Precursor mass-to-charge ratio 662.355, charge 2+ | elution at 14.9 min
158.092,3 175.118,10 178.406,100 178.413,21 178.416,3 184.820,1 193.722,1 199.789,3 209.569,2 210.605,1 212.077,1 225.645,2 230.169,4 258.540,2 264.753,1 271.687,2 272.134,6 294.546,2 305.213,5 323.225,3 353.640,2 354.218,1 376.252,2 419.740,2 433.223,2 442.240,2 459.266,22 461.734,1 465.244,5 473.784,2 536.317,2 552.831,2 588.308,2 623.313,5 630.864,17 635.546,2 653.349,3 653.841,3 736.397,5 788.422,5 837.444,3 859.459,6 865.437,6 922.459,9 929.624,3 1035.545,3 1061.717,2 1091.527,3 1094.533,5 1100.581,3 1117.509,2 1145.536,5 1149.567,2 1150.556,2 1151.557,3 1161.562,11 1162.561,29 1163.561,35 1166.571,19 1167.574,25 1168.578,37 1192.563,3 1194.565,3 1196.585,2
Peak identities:
mz,ion
158.092,y1-NH3
175.118,y1
272.134,y2-NH3
305.213,cleaved tag
442.240,y4-NH3
459.266,y4
465.244,b1
588.308,y5
623.313,b3
653.349,p-H2O^2
653.841,p-NH3^2
736.397,b4
788.422,y7
837.444,a5
859.459,y8
865.437,b5
922.459,b6
1035.545,b7
Matches:
  [TMTpro]-C[Carbamidomethyl]ASIEGINR, 99%
Modified residues: a TMTpro tag on the N-terminus and carbamidomethylation on C1 | Monoisotopic mass: 1322.6937 Da | Bonds covered: 8 of 8 | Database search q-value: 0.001 | Source protein: Tyrosine--tRNA ligase, cytoplasmic (YARS1, P54577) | Taxon: Homo sapiens | Neutral mass: 1322.695 Da | Residues whose order the peaks leave open: none

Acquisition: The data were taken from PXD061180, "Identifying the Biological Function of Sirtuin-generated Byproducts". In terms of species, the sample is from Homo sapiens. Experimental condition: strain: HCT116; material: cell lysate; extract: soluble fraction after 48-58 °C heat gradient; multiplexed treatments: water control, O-acetyl-ADP-ribose, ADP-ribose, nicotinamide, NAD, AMP (1 mM each). Enzyme: trypsin. Instrument: Orbitrap Fusion Lumos, HCD.